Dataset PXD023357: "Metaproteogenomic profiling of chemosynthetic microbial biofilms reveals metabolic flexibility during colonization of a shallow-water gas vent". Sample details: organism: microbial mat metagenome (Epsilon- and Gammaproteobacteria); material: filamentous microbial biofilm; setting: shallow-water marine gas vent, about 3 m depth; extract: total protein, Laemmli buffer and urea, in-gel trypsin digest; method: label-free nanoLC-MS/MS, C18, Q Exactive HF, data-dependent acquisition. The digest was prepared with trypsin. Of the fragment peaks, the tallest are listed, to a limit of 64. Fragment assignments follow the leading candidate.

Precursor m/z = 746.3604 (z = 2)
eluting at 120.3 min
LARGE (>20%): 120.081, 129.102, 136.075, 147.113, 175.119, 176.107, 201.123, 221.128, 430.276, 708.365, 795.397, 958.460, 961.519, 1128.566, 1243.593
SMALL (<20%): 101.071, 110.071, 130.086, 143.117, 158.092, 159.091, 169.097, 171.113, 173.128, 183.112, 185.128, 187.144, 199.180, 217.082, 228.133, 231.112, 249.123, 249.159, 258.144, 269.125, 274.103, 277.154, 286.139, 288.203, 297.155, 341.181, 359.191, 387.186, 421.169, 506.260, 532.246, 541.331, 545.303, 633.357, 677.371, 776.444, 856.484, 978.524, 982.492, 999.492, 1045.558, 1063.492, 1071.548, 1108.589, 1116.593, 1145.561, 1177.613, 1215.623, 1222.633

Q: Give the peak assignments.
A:
y1 +R: 175.119
y4 +ALA: 430.276
y5 +D: 545.303
y6 +Y: 708.365
y7 +S: 795.397
y8 +Y: 958.460
y9 +L: 1071.548
y10 +G: 1128.566
y11 +D: 1243.593
b2 +FT: 249.123
b4 +DG: 421.169
y1-NH3: 158.092
b2-H2O: 231.112
a2: 221.128
int. GL-CO: 143.117
int. GL: 171.113
int. AL: 185.128
int. TD: 217.082
int. LY-CO: 249.159
int. TDG: 274.103
int. LY: 277.154
int. DGL: 286.139
int. TDGL: 387.186
immonium F: 120.081
immonium Y: 136.075

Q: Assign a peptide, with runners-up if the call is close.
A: FTDGLYSYDALAR
P(correct): 0.99

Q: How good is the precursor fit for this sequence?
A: Using the theoretical m/z of 746.3594, one obtains an error of +1.4 ppm.

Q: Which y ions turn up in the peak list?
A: y1, y4, y5, y6, y7, y8, y9, y10 and y11.

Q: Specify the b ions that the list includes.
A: b2 and b4.